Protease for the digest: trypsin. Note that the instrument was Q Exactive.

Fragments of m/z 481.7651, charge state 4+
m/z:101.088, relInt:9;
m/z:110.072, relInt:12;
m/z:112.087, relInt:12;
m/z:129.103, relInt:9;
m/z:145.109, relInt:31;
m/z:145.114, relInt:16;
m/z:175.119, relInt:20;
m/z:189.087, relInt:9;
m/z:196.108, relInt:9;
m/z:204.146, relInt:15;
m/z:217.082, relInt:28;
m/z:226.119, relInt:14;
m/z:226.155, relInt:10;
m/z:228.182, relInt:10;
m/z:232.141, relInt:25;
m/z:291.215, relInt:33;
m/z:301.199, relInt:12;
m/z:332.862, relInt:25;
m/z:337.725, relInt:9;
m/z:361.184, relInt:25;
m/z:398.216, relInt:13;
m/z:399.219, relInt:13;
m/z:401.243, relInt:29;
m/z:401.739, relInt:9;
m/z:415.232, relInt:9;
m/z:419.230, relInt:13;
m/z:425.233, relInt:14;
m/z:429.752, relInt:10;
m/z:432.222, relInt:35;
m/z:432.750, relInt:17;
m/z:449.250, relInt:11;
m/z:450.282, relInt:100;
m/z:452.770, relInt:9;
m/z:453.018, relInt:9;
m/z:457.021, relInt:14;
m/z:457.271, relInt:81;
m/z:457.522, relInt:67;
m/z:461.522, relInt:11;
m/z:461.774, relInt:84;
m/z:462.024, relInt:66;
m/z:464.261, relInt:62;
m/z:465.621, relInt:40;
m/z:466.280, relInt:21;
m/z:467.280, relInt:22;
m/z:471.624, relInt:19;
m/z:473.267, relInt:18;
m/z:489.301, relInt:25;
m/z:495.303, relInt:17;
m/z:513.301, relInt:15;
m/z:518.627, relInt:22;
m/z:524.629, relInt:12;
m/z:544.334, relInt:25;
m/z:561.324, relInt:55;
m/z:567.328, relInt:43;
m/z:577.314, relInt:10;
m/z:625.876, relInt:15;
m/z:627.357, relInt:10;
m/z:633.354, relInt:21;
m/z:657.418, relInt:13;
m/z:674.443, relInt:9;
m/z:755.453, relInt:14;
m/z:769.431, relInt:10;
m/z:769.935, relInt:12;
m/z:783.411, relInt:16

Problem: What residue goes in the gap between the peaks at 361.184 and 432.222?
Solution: The peaks are 71.038 apart, matching alanine (A) with residue mass 71.037.

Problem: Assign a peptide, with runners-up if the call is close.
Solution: (itraq4)-SEAPK(itraq4)GS(ph)PQINRK(itraq4)
Assignment confidence: confident
Other contenders: none close

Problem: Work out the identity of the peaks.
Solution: 112.09 -> imm(R-NH3), 145.11 -> intact tag, 204.15 -> a1, 232.14 -> b1, 291.22 -> y1, 337.73 -> y4(2+), 361.18 -> b2, 401.24 -> b5(2+), 429.75 -> b6(2+), 432.22 -> b3, 450.28 -> y6(2+), 457.27 -> p-H3PO4(4+), 457.52 -> p-H3PO4(4+)+i, 464.26 -> b7-H3PO4(2+), 513.30 -> y8-H3PO4(2+), 544.33 -> y3-NH3, 633.35 -> b10-H3PO4(2+), 657.42 -> y4-NH3, 674.44 -> y4

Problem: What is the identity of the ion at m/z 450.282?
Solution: Ion: y6(2+). m/z: 450.282. Corresponds to the last 6 residues (PQINRK), charge 2+.

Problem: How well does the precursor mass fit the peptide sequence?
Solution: From the calculated m/z, 481.7649, an error of +0.4 ppm follows.